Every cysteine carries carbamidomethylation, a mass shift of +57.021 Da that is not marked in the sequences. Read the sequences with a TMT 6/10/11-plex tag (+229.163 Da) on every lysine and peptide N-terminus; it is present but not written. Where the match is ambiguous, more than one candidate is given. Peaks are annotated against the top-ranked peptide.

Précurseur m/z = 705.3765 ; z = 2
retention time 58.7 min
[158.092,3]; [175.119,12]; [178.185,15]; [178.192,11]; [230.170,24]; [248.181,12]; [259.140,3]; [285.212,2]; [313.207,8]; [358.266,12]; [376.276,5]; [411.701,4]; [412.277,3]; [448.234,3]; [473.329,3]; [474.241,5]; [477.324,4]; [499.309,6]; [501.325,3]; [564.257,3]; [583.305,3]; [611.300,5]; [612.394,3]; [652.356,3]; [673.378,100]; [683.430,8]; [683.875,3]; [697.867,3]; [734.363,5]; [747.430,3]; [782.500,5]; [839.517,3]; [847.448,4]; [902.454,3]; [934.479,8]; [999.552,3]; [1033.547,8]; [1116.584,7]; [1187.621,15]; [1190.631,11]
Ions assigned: y1-NH3 (158.092); y1 (175.119); whole tag (230.170); y2-NH3 (259.140); b2-CH4SO (412.277); b3-CH4SO (499.309); y5 (564.257); b4-CH4SO (612.394); parent-CH4SO^2 (673.378); b5-CH4SO (683.430); y7 (734.363); b5 (747.430); b6-CH4SO (782.500); b7-CH4SO (839.517); y8 (847.448); y9 (934.479); b8-CH4SO (999.552); y10 (1033.547); b9-H2O (1116.584)
Sequence: M(+15.99)VSIAVGCATR, 99%
Elemental formula: C55[13C]4H105N16[15N]O18S2
Mass error: +1.1 ppm
Matched intensity: 61%
Bond coverage: 7 of 10
Measured neutral mass: 1408.738 Da
Peptide ends: one end was not made by the enzyme
Order not fixed by the main ion series: G7-T10

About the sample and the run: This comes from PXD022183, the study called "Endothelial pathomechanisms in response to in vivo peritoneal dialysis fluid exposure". The sample was obtained from Homo sapiens. Micro-dissected arteriolar rings lysed in urea/thiourea/CHAPS buffer, FASP tryptic digestion, TMT 10-plex labelling, pooled, high-pH reverse-phase offline fractionation, low-pH nano-LC-MS/MS with data-dependent top-15 HCD on Orbitrap. Proteins were proteolysed with trypsin. How were the spectra acquired? On Q Exactive, using HCD.